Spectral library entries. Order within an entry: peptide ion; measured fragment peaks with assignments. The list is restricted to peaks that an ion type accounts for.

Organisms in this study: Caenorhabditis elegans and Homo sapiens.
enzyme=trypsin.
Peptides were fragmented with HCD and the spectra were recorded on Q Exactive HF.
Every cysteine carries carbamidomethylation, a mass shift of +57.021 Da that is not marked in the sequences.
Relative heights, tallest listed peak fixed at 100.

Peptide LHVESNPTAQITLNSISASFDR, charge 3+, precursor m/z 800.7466
173.128 ; intensité 29 = SI-CO internal / 175.119 ; intensité 100 = y(1)
183.112 ; intensité 32 = SI-H2O internal / 187.144 ; intensité 33 = IT-CO internal
197.129 ; intensité 45 = IT-H2O internal / 200.103 ; intensité 22 = AQ internal
200.139 ; intensité 31 = LN-CO internal / 201.124 ; intensité 53 = SI internal
215.139 ; intensité 43 = IT internal / 223.155 ; intensité 21 = a(2)
228.134 ; intensité 44 = LN internal / 229.118 ; intensité 24 = VE internal
242.149 ; intensité 25 = QI internal / 251.151 ; intensité 63 = b(2)
270.145 ; intensité 22 = PTA internal / 350.217 ; intensité 21 = b(3)
430.717 ; intensité 53 = b(8)-H2O++ / 524.246 ; intensité 27 = y(4)
539.272 ; intensité 21 = b(10)++ / 595.279 ; intensité 23 = y(5)
662.325 ; intensité 21 = b(6)-H2O / 680.335 ; intensité 53 = b(6)
682.317 ; intensité 64 = y(6) / 795.402 ; intensité 34 = y(7)
860.428 ; intensité 29 = b(8)-H2O / 882.437 ; intensité 47 = y(8)
949.469 ; intensité 32 = b(9) / 979.444 ; intensité 22 = y(9)-NH3
996.478 ; intensité 82 = y(9) / 1077.534 ; intensité 35 = b(10)
1109.540 ; intensité 34 = y(10) / 1210.612 ; intensité 63 = y(11)
Est. probability: 0.99